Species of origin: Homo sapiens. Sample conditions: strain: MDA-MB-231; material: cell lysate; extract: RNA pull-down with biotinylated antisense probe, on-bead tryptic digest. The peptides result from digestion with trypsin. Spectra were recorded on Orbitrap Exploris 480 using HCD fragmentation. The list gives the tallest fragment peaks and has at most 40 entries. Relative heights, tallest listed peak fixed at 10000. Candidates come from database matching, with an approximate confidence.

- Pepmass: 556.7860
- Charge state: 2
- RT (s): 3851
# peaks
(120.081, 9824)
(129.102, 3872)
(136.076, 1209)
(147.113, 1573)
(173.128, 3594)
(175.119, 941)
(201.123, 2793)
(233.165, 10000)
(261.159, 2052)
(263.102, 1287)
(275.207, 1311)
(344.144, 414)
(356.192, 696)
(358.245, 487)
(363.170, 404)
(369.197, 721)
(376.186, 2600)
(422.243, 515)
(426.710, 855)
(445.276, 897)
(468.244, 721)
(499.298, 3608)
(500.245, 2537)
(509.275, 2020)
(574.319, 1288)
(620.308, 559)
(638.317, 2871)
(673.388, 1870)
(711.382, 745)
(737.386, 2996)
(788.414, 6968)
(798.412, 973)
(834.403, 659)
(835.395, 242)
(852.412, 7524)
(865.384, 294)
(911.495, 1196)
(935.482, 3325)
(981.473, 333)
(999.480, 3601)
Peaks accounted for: 147.113 y1 +K, 275.207 y2 +K, 422.243 y3 +M[Oxidation], 509.275 y4 +S, 638.317 y5 +E, 737.386 y6 +V, 369.197 y6++, 852.412 y7 +D, 426.710 y7++, 999.480 y8 +F, 500.245 y8++, 261.159 b2 +IF, 376.186 b3 +D, 129.102 y1-H2O, 358.245 y3-CH4SO, 445.276 y4-CH4SO, 574.319 y5-CH4SO, 620.308 y5-H2O, 673.388 y6-CH4SO, 788.414 y7-CH4SO, 834.403 y7-H2O, 935.482 y8-CH4SO, 981.473 y8-H2O, 468.244 y8-CH4SO++, 233.165 a2, 263.102 internal FD, 344.144 internal DVE, 363.170 internal SM[Oxidation]K, 120.081 immonium F
Top candidate: IFDVESM[Oxidation]KK
Chance of being right: 0.99
Modifications: oxidation on M7 | Molecular formula: C49H81N11O16S | Precursor error: -0.8 ppm | Explained intensity: 82% | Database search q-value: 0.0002 | Precursor neutral mass: 1111.557 Da | Order not fixed by the main ion series: none